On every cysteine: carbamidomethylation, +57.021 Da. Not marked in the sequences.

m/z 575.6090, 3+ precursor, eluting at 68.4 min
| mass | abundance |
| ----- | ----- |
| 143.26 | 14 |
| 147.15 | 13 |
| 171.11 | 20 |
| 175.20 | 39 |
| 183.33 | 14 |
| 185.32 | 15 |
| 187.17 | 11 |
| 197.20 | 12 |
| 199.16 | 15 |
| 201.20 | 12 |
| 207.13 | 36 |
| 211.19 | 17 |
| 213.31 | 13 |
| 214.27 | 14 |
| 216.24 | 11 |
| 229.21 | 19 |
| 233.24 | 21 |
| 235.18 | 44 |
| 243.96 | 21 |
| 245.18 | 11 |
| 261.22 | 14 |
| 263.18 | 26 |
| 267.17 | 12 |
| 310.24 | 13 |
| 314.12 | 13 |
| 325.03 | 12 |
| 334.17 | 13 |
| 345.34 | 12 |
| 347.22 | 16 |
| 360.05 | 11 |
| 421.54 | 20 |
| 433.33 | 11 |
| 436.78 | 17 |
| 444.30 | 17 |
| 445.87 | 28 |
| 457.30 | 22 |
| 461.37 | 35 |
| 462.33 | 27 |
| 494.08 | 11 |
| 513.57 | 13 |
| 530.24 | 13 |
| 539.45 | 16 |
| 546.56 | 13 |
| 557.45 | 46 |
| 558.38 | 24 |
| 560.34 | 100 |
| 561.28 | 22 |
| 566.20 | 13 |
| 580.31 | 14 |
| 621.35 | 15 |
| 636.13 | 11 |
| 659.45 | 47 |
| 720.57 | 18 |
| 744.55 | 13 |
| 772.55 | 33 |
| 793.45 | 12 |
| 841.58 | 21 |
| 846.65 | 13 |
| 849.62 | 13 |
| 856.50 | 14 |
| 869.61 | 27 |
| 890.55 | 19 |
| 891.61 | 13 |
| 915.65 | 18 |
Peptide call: VYAYDDEPLVVNGDR
Assignment confidence: 0.99
Formula: C76H113N19O27 | Theoretical neutral mass: 1723.8053 Da | Share of listed intensity explained: 38% | Bonds covered: 10 of 14 | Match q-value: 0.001 | From protein: DNA-directed RNA polymerase subunit beta' (rpoC, Q9RVW0) | Stretches of unproven order: V1-Y2, Y4-D5, D6-E7, G13-D14
Labelled peaks: y1 = 175.20 | y3 = 347.22 | y4 = 461.37 | y5 = 560.34 | y6 = 659.45 | y7 = 772.55 | y8 = 869.61 | y10^2 = 557.45 | b2 = 263.18 | b3 = 334.17 | b7 = 856.50 | y4-17 = 444.30 | a2 = 235.18 | y5 M+1 = 561.28

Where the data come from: The analysed material came from Deinococcus radiodurans R1 = ATCC 13939 = DSM 20539. Recorded for this sample: strain: R1 (ATCC 13939); material: whole-cell lysate; genotype: wild type; treatment: 8-oxoG-modified RNA bait; medium: TGY; time: harvested at OD600 0.8; extract: RNA affinity pull-down eluate. enzyme=trypsin. Fragmentation technique: HCD. The fragment scans are low resolution (about ±0.5 m/z).